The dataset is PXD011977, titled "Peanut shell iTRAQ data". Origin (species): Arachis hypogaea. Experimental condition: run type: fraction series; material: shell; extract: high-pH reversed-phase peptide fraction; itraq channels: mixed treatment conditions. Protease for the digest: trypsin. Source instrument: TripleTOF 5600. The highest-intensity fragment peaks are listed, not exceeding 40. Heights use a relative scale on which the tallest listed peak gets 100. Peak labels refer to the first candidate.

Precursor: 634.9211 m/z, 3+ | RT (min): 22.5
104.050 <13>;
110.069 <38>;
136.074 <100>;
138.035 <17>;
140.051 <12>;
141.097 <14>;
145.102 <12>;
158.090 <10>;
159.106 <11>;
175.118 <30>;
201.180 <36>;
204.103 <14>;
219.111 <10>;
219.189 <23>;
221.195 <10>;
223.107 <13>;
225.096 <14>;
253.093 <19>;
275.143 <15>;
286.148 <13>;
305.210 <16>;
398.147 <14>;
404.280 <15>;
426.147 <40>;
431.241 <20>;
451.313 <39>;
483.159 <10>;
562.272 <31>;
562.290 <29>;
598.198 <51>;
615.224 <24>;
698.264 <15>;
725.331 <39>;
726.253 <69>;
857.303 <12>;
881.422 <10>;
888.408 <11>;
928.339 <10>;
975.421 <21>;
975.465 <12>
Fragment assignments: 175.118: y(1) | 431.241: y(3) | 562.272: y(4) | 725.331: y(5) | 888.408: y(6) | 975.421: y(7) | 426.147: b(3) | 483.159: b(4) | 598.198: b(5) | 726.253: b(6) | 857.303: b(7) | 928.339: b(8) | 158.090: y(1)-NH3 | 286.148: y(2)-NH3 | 398.147: a(3) | 698.264: a(6) | 253.093: internal-DH | 104.050: immonium M | 110.069: immonium H | 136.074: immonium Y
Match: [+42.0106]-MDHGDQMASYYMQQR
Estimated confidence: 99%
Modified residues: acetylation on the N-terminus | Formula: C78H115N23O27S3 | Intensity explained: 62% | Backbone bonds with an ion: 11 of 14 | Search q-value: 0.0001 | Observed mass: 1901.741 Da